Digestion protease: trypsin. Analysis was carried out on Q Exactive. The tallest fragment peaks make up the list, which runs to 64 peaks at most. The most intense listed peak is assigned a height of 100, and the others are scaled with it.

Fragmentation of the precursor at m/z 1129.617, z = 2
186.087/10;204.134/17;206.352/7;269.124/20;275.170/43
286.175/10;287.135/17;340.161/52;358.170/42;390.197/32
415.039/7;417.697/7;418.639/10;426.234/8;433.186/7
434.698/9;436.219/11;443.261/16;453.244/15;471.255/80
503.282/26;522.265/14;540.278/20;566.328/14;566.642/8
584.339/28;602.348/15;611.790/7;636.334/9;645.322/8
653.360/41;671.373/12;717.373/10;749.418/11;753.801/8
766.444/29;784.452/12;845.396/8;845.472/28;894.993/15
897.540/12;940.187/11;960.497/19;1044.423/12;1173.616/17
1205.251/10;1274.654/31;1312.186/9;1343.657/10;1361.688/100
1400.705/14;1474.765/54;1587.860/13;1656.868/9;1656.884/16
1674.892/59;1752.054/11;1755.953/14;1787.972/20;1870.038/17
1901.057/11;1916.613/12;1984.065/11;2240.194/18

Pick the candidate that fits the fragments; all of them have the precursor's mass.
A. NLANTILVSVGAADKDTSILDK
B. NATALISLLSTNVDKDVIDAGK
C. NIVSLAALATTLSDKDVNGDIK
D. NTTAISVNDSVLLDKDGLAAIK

Pick B, NATALISLLSTNVDKDVIDAGK.

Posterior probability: 99%
Interpreted peaks:
* 204.13 = y2
* 275.17 = y3
* 390.20 = y4
* 503.28 = y5
* 602.35 = y6
* 717.37 = y7
* 845.47 = y8
* 960.50 = y9
* 1173.62 = y11
* 1274.65 = y12
* 1361.69 = y13
* 1474.77 = y14
* 1587.86 = y15
* 1674.89 = y16
* 1787.97 = y17
* 1901.06 = y18
* 186.09 = b2
* 287.14 = b3
* 358.17 = b4
* 471.26 = b5
* 584.34 = b6
* 671.37 = b7
* 784.45 = b8
* 897.54 = b9
* 1656.88 = b16
* 1755.95 = b17
* 1984.07 = b19
* 269.12 = b3-H2O
* 340.16 = b4-H2O
* 453.24 = b5-H2O
* 566.33 = b6-H2O
* 653.36 = b7-H2O
* 766.44 = b8-H2O
* 443.26 = a5
* 286.18 = internal-TAL